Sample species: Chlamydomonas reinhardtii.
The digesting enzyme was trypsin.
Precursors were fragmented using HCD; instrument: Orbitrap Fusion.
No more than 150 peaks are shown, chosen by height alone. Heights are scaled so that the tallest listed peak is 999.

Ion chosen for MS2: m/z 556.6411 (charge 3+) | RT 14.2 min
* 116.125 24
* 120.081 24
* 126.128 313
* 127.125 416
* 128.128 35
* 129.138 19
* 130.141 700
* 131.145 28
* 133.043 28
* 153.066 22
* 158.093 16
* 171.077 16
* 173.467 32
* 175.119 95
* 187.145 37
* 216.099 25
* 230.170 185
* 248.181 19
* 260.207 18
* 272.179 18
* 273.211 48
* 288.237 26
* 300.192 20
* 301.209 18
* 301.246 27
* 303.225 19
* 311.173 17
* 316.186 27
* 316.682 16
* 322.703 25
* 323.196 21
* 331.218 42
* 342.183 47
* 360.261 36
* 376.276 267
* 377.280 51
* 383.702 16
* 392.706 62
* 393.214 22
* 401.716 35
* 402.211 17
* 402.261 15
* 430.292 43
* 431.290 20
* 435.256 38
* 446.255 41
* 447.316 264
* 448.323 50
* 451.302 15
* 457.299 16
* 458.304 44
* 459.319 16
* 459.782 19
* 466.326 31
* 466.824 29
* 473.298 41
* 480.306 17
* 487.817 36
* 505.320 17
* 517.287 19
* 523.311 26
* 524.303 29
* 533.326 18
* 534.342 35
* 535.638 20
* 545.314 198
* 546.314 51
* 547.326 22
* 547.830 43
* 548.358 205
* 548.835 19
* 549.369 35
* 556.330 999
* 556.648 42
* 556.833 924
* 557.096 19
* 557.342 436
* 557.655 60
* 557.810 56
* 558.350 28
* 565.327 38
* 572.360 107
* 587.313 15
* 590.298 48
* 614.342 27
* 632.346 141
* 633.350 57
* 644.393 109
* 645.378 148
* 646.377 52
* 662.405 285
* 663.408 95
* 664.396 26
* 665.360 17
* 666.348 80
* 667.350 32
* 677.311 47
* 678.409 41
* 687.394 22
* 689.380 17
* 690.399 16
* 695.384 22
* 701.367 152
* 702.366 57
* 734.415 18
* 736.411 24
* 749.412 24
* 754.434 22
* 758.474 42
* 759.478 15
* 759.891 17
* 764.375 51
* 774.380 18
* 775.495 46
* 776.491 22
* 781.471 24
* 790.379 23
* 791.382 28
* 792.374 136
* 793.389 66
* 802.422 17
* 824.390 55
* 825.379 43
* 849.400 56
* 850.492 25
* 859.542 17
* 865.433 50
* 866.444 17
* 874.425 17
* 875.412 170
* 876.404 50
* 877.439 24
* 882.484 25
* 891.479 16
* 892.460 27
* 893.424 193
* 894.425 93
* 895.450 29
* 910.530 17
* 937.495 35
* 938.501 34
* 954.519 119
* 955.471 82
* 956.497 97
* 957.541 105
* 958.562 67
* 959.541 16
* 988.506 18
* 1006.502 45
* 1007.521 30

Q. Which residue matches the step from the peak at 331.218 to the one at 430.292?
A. Spacing 99.074 -> valine (V), residue mass 99.068.

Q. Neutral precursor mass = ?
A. Result 1666.901 Da; calc: (m/z − 1.00728) × 3.

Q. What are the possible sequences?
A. {"(tmt)-TVDSC(cam)TLNTAK(tmt)": "99%"}

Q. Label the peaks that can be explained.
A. y1 (376.276) | y2 (447.316) | y3 (548.358) | y4 (662.405) | y5 (775.495) | b1 (331.218) | b2 (430.292) | b3 (545.314) | b4 (632.346) | b5 (792.374) | b6 (893.424) | b7 (1006.502) | y4-H2O (644.393) | y4-NH3 (645.378) | y4-H2O++ (322.703) | y4-NH3++ (323.196) | y5-NH3 (758.474) | b4-H2O (614.342) | b6-H2O (875.412) | b7-H2O (988.506) | a1 (303.225) | a6 (865.433) | int NT (216.099) | immonium C(cam) (133.043) | intact tag (230.170) | tag reporter (126.128) | tag reporter (127.125) | tag reporter (128.128) | tag reporter (129.138) | tag reporter (130.141) | tag reporter (131.145) | y1 iso1 (377.280) | y2 iso1 (448.323) | b3 iso1 (546.314) | b4 iso1 (633.350) | y4-NH3 iso1 (646.377) | y4 iso1 (663.408) | y5-NH3 iso1 (759.478) | a6 iso1 (866.444) | b6 iso1 (894.425)

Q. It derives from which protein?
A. Uncharacterized protein (CHLRE_18g750047v5, A0A2K3CNK7), residues 1021 to 1031; it is shared, with other genes numbering 1.